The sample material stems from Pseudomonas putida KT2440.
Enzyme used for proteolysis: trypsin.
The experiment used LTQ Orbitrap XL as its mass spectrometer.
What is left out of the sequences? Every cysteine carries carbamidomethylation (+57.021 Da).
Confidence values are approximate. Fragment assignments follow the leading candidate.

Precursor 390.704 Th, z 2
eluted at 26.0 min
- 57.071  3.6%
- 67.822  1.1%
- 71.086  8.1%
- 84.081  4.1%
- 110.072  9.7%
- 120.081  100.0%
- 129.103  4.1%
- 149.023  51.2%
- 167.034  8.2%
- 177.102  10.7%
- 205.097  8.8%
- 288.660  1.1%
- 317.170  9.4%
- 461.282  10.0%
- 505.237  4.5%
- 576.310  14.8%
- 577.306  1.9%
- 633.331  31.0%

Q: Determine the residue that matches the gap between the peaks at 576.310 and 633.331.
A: Spacing 57.021 -> glycine (G), residue mass 57.021.

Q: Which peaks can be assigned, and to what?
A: y4 (461.282); y5 (576.310); y5²⁺ (288.660); y6 (633.331); y6²⁺ (317.170); b2 (205.097); y1-H2O (129.103); a2 (177.102); immonium K-NH3 (84.081); immonium F (120.081)

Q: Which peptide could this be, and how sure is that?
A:
1) FGDSARK	high